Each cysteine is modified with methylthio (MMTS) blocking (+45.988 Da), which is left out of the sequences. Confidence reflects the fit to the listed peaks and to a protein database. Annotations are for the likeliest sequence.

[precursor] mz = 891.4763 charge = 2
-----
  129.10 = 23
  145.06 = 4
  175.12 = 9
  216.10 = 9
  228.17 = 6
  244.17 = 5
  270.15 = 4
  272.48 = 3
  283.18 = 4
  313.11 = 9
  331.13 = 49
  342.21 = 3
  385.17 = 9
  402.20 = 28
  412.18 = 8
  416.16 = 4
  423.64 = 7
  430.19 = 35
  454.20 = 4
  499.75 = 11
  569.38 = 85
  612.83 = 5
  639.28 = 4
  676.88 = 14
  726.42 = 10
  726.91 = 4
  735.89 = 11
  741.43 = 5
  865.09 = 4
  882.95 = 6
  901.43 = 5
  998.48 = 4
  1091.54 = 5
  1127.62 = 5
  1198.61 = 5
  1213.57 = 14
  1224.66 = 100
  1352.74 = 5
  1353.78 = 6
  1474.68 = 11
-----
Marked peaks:
1224.66: y12
569.38: y5
331.13: b4
430.19: b5
402.20: a5
1213.57: b13
676.88: y13^2
726.42: y14^2
175.12: y1
313.11: b4-H2O
385.17: int PSAE
216.10: b3
412.18: b5-H2O
228.17: int VK
1127.62: y11
612.83: y12^2
741.43: y7
145.06: b2
342.21: y3-NH3
First choice: SGADVKPSAEVGDPLALR - 0.99
Elemental formula: C76H128N22O27; Precursor mass error: +3.4 ppm; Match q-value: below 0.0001; From protein: Uncharacterized protein LOC103523349 (LOC103523349, A0A1S3DS45); Taxon: Diaphorina citri; Measured neutral mass: 1780.938 Da; Order not shown by the fragments: S1-G2, S8-V11, G12-D13, P14-L17

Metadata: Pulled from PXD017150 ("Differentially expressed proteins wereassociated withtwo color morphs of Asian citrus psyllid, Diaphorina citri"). The sample material stems from Diaphorina citri. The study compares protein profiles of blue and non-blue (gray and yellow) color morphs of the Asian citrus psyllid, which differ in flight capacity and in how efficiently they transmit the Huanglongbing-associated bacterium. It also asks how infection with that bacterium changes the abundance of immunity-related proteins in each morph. Digested with trypsin. The mass spectrometer was Q Exactive.